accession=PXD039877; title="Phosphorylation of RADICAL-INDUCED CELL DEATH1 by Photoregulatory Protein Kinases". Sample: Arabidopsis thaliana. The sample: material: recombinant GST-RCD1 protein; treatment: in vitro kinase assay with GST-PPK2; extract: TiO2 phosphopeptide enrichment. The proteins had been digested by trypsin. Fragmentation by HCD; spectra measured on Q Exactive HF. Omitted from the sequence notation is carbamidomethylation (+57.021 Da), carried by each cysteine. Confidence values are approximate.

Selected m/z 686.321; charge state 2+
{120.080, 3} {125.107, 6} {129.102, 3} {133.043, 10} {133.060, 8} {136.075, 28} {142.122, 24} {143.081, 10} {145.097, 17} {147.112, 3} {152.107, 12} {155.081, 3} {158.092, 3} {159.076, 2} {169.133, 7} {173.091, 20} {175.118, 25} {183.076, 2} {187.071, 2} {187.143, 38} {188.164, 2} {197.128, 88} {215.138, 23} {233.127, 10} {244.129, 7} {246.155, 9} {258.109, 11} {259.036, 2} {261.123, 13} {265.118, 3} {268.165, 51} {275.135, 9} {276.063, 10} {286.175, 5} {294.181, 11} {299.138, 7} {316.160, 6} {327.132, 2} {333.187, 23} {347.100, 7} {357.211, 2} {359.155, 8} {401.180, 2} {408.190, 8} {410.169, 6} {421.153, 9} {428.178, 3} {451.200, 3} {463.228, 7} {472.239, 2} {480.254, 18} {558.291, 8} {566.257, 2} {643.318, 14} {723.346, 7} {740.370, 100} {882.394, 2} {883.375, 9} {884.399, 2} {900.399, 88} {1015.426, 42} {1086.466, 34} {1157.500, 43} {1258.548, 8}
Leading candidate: LTAADCPYFSAR (99%)
Mods: only the fixed ones; Formula: C60H90N16O19S; Calculated monoisotopic mass: 1370.6289 Da; Matched intensity: 87%; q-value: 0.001; Neutral mass: 1370.627 Da; Cleavage: one end was not made by the enzyme
Fragment matches: 175.118 y1, 246.155 y2, 333.187 y3, 480.254 y4, 643.318 y5, 740.370 y6, 900.399 y7, 1015.426 y8, 1086.466 y9, 1157.500 y10, 1258.548 y11, 215.138 b2, 286.175 b3, 357.211 b4, 472.239 b5, 158.092 y1-NH3, 316.160 y3-NH3, 463.228 y4-NH3, 723.346 y6-NH3, 882.394 y7-H2O, 883.375 y7-NH3, 197.128 b2-H2O, 268.165 b3-H2O, 187.143 a2, 143.081 internal-AA, 145.097 internal-TA-CO, 155.081 internal-TA-H2O, 159.076 internal-SA, 173.091 internal-TA, 187.071 internal-AD, 233.127 internal-PY-CO, 244.129 internal-TAA, 258.109 internal-AAD, 261.123 internal-PY, 276.063 internal-DC, 347.100 internal-ADC, 359.155 internal-TAAD, 408.190 internal-PYF, 421.153 internal-CPY, 566.257 internal-PYFSA, 120.080 imm F, 133.043 imm C(cam), 136.075 imm Y